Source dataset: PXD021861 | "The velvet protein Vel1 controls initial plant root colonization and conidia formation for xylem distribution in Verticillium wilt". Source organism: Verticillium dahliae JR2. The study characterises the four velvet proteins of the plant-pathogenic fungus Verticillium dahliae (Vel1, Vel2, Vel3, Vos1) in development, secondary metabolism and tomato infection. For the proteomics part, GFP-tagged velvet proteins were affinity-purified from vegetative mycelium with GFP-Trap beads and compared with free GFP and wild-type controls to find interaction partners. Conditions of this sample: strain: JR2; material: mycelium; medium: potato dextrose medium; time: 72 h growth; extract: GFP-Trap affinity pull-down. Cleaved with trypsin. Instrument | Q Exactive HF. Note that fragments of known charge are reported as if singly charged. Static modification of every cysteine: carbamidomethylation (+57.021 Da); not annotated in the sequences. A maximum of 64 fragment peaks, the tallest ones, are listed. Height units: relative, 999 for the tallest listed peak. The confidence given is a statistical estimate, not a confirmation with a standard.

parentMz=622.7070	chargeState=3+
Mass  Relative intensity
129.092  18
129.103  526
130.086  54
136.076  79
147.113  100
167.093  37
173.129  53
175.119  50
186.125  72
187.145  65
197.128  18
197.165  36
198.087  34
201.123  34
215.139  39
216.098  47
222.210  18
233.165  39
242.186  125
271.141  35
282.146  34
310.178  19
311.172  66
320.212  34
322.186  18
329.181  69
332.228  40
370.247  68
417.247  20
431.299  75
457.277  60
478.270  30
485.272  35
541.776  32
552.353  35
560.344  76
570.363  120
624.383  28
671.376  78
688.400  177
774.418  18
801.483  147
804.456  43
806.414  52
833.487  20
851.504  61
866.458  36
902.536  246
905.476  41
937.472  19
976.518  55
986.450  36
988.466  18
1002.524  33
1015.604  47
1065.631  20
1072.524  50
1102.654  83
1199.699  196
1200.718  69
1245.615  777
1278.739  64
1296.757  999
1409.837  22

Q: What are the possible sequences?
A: LKQSLPPSLTIQEVGKK (0.99)

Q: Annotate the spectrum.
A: y1 = 147.113, y3 = 332.228, y4 = 431.299, y5 = 560.344, y6 = 688.400, y7 = 801.483, y8 = 902.536, y9 = 1015.604, y10 = 1102.654, y11 = 1199.699, y12 = 1296.757, y13 = 1409.837, b2 = 242.186, b3 = 370.247, b4 = 457.277, b5 = 570.363, b8 = 851.504, b10 = 1065.631, y1-H2O = 129.103, y1-NH3 = 130.086, y6-NH3 = 671.376, y12-H2O = 1278.739, y15-NH3^2+ = 804.456, b5-H2O = 552.353, b8-H2O = 833.487, b8-H2O^2+ = 417.247, internal SL-CO = 173.129, internal GK = 186.125, internal LT-CO = 187.145, internal LT-H2O = 197.128, internal QS-H2O = 198.087, internal SL = 201.123, internal LT = 215.139, internal QS = 216.098, internal PPS = 282.146, internal QSL-H2O = 311.172, internal QSL = 329.181

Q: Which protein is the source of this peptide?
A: 60S ribosomal protein L38 (BJF96_g6212, A0A2J8DC25), residues 58 to 74.

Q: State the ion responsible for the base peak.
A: The ion y12 gives the peak at m/z 1296.757; it corresponds to the last 12 residues (PPSLTIQEVGKK), charge 1+.